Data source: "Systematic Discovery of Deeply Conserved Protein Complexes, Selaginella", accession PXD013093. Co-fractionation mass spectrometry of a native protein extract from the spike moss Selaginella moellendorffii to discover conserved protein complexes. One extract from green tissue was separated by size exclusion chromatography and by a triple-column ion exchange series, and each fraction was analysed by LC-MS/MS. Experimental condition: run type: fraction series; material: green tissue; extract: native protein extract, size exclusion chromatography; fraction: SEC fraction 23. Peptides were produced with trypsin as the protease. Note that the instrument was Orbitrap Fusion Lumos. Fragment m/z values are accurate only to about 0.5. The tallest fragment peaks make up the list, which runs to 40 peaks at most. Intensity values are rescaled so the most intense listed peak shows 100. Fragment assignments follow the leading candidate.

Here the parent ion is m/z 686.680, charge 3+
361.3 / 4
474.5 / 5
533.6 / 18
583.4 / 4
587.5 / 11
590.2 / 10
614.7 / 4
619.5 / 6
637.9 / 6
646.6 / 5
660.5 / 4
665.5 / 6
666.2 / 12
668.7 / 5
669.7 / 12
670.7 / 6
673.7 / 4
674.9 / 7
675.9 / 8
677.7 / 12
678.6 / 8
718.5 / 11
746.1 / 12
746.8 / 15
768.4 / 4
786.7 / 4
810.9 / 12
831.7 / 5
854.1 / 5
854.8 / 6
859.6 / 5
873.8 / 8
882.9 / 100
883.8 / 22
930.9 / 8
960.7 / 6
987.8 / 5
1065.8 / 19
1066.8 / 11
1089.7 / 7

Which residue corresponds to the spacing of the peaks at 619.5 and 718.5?
Taking the difference yields 99.0, in agreement with valine (V), residue mass 99.1.

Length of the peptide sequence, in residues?
The peptide has 19 residues.

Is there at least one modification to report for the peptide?
Yes, it is modified: oxidation on M2.

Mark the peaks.
| m/z | ion |
|---|---|
| 619.5 | y5 |
| 718.5 | y6 +V |
| 831.7 | y7 +I |
| 1065.8 | y9 +PH |
| 533.6 | y9 2+ |
| 590.2 | y10 2+ +L |
| 646.6 | y11 2+ +L |
| 746.1 | y14 2+ +GAA |
| 810.9 | y15 2+ +E |
| 854.1 | y16 2+ +S |
| 882.9 | y17 2+ +G |
| 614.7 | b12 2+ |
| 1066.8 | y9 M+1 |

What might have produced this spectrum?
FM(ox)GSEGAALLPHIVWSNGR, very high, 99%